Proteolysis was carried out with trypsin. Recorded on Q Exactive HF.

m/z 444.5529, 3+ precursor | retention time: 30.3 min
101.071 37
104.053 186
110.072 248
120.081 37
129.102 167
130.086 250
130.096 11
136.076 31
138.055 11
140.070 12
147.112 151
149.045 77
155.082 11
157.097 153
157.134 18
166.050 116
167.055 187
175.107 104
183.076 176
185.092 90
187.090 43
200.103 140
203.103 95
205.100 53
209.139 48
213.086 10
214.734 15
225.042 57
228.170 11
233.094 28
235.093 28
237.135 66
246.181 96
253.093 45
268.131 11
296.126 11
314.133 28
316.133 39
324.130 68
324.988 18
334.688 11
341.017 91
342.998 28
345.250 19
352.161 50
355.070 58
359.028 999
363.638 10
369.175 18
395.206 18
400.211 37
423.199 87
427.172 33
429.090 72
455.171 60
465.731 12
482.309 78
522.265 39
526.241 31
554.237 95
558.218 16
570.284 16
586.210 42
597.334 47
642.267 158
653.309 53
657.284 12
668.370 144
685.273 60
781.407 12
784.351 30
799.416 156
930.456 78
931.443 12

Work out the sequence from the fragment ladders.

The uncharged mass of the precursor at m/z 444.5529 (3+) is 1330.637 Da.

y series from the C-terminal end, starting value H2O + H+ (19.018):
y1 147.112: +128.094 = K
y2 246.181: +99.069 = V
y3 345.250: +99.069 = V
y4 482.309: +137.059 = H
y5 597.334: +115.025 = D
y6 668.370: +71.036 = A
y7 799.416: +131.046 = M
y8 930.456: +131.040 = M
MH+ - last y ion: 401.19 = residues not identified by this step

Putting the steps together: [401.19 Da]MMADHVVK. This is not a full sequence.

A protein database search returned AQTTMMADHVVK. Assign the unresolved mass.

Gap 401.19 -> AQTT (401.191)
Its calculated mass is 1330.637 Da, and the precursor gives 1330.637.

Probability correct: 99%
Peak labels: 147.112 [y1] | 246.181 [y2] | 345.250 [y3] | 482.309 [y4] | 597.334 [y5] | 668.370 [y6] | 334.688 [y6^2] | 799.416 [y7] | 400.211 [y7^2] | 930.456 [y8] | 465.731 [y8^2] | 200.103 [b2] | 129.102 [y1-H2O] | 130.086 [y1-NH3] | 228.170 [y2-H2O] | 781.407 [y7-H2O] | 183.076 [b2-NH3] | 324.130 [int. ADH] | 352.161 [int. DHV] | 423.199 [int. ADHV] | 455.171 [int. MADH] | 101.071 [imm(Q)] | 104.053 [imm(M)] | 110.072 [imm(H)]